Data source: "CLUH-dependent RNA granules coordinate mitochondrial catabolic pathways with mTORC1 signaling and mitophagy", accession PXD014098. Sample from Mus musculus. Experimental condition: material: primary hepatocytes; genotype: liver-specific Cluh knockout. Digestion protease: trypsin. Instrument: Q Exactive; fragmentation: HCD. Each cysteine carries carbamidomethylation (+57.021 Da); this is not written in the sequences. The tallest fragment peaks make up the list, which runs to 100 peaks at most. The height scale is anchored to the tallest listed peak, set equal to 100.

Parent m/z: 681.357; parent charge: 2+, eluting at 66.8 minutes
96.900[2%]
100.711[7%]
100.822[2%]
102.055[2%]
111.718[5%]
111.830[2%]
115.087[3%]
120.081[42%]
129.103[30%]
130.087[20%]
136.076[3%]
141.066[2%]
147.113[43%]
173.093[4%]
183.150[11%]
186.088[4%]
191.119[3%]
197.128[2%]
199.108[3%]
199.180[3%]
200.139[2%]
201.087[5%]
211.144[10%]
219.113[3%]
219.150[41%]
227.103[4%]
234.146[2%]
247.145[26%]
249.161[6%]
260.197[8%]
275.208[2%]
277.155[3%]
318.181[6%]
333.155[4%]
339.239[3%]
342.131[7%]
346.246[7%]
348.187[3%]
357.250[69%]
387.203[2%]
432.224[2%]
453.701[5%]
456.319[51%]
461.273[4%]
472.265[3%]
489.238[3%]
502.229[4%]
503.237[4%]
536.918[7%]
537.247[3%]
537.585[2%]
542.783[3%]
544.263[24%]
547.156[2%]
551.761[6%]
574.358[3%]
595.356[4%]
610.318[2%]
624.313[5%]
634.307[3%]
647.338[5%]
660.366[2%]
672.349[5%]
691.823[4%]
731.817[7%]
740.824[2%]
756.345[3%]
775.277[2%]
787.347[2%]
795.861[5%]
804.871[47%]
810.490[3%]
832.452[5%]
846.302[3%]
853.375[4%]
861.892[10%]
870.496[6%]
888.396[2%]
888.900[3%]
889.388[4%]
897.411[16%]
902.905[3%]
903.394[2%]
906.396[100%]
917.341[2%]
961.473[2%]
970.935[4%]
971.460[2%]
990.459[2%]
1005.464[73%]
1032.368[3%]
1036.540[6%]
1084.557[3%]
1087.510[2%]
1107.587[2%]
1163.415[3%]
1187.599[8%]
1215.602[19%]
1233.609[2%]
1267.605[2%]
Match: AAFERESDVPLK
Posterior probability: 0.99
Runners-up: none
PTMs: none
Monoisotopic mass: 1360.6987 Da
Share of listed intensity explained: 57%
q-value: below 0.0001
From protein: Myeloid-derived growth factor (Mydgf, Q9CPT4)
Protein positions: 119-130
Measured neutral mass: 1360.699 Da
Order not shown by the fragments: F3-E4, R5-D8
Explained peaks:
906.396  b8
1005.464  b9
357.250  y3
456.319  y4
147.113  y1
120.081  imm. F
129.103  y1-H2O
130.087  y1-NH3
1215.602  b11
183.150  internal PL-CO
211.144  internal PL
1187.599  a11
260.197  y2
551.761  b10 2+
672.349  precursor-H2O 2+
453.701  b8 2+
503.237  b9 2+
502.229  internal ERES
472.265  y8 2+
191.119  internal AF-CO
339.239  y3-H2O
219.113  internal AF
115.087  a2
610.318  y10 2+
197.128  internal VP
102.055  imm. E
Likely interfering peptide: IYNCHVLLNSK [z=2] - y2 234.146, b2 277.155, y3 348.187, y4 461.273, y5 574.358, y7 810.490, y9 1084.557